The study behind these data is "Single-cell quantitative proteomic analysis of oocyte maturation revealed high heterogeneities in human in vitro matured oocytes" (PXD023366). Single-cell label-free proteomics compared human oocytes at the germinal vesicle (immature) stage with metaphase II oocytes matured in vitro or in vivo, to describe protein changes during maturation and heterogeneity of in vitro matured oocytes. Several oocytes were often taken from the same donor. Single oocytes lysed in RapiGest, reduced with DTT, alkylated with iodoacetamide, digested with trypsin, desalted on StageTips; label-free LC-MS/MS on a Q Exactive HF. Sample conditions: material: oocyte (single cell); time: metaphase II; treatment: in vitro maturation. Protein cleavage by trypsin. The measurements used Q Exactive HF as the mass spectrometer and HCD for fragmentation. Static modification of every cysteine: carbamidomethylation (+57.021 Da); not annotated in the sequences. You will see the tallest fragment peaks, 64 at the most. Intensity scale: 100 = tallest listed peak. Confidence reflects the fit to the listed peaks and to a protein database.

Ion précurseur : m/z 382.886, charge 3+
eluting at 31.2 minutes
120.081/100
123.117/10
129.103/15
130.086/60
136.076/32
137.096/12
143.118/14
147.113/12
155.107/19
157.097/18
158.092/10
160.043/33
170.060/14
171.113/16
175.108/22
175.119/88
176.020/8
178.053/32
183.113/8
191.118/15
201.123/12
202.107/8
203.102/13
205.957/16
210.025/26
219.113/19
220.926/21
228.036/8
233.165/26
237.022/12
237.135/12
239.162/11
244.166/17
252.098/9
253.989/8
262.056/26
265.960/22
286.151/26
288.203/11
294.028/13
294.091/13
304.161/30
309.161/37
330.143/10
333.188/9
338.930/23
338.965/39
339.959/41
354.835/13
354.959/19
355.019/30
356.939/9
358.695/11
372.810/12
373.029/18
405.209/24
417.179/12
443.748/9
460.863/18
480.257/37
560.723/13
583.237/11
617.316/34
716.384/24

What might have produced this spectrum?
LFAVVHFASR
Match probability: 0.99

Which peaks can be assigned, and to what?
y1+ +R at 175.119 | y3+ +AS at 333.188 | y4+ +F at 480.257 | y5+ +H at 617.316 | y5++ at 309.161 | y6+ +V at 716.384 | y6++ at 358.695 | y8++ +AV at 443.748 | y1-NH3+ at 158.092 | a2+ at 233.165 | imm F at 120.081

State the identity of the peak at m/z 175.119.
For m/z 175.119, the assignment is y1+: the last residue (R), charge 1+.